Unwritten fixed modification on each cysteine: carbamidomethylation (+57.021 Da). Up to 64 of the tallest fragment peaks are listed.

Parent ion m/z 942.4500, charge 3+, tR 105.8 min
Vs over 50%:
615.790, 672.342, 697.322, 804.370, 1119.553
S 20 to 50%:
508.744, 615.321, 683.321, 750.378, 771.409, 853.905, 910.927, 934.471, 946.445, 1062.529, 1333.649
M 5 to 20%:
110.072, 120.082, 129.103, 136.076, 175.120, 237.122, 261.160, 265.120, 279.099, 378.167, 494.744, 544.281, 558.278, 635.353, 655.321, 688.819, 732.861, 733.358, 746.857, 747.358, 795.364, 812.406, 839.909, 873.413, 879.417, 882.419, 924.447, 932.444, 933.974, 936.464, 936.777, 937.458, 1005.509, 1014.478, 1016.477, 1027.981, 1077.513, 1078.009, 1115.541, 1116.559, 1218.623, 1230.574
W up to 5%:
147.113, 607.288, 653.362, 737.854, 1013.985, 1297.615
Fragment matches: 804.370 -> b13(2+), 672.342 -> y6, 615.790 -> b10(2+), 1119.553 -> y11, 697.322 -> b11(2+), 771.409 -> y7, 934.471 -> y8, 508.744 -> b8(2+), 853.905 -> b14(2+), 1062.529 -> y10, 946.445 -> b17(2+), 1333.649 -> y13, 615.321 -> y5, 750.378 -> b6, 910.927 -> b16(2+), 747.358 -> b12(2+)+i, 1027.981 -> b18(2+), 1218.623 -> y12, 136.076 -> imm. Y, 746.857 -> b12(2+), 237.122 -> a2, 558.278 -> b9(2+), 1005.509 -> y9, 882.419 -> b15(2+), 1016.477 -> b8, 879.417 -> b7, 1115.541 -> b9, 635.353 -> b5, 110.072 -> imm. H, 494.744 -> y9-NH3(2+), 795.364 -> b13-H2O(2+), 733.358 -> b6-NH3, 175.120 -> y1, 1078.009 -> b19(2+)+i, 265.120 -> b2, 936.777 -> p-NH3(3+), 1230.574 -> b10, 873.413 -> b15-H2O(2+), 655.321 -> y6-NH3, 1077.513 -> b19(2+), 378.167 -> VDY internal, 279.099 -> DY internal, 737.854 -> b12-H2O(2+)
Top candidate: TYTIRN[Deamidated]EHVDYVDVGGAYVGPTQNR
Confidence: 0.99
Competing matches: -
PTMs: deamidation on N6
Formula: C123H185N35O42
Share of listed intensity explained: 86%
Backbone bonds with an ion: 18 of 24
Observed mass: 2824.328 Da

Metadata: The sample is from Homo sapiens. Experimental condition: material: prostate tissue, formalin-fixed paraffin-embedded; method: Super-SILAC spike-in standard, SAX fractionation, Q Exactive; extract: whole cell protein extract, FASP digest. Cleavage enzyme: trypsin. Note that fragmentation was by HCD.